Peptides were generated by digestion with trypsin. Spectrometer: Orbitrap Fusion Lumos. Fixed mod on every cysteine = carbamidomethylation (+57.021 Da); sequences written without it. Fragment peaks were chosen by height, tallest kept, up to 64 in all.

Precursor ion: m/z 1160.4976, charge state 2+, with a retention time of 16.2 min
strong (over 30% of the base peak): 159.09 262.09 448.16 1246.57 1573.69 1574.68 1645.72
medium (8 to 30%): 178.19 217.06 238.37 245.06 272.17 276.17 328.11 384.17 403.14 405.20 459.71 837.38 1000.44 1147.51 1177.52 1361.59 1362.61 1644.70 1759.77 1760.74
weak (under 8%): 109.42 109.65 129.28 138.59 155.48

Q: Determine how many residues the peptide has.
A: Residue count: 19.

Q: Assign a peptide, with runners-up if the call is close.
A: M(+15.99)NWIDAPDDVFYMATEETR 99%

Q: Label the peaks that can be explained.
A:
448.16	b3
262.09	b2
1573.69	y13
1246.57	y10
159.09	W immonium
1147.51	y9
276.17	y2
837.38	y7
1361.59	y11
245.06	b2-NH3
1759.77	y15
384.17	b3-CH4SO
1000.44	y8
1644.70	y14
328.11	internal-PDD
405.20	y3

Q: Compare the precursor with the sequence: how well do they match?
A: The calculated m/z is 1160.4985, so the error is -0.7 ppm.

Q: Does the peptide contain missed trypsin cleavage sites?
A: None.

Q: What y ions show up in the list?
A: y2, y3, y7, y8, y9, y10, y11, y13, y14 and y15.

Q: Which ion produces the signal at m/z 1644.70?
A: The ion observed at m/z 1644.70 is y14. It represents the last 14 residues (APDDVFYMATEETR), charge 1+.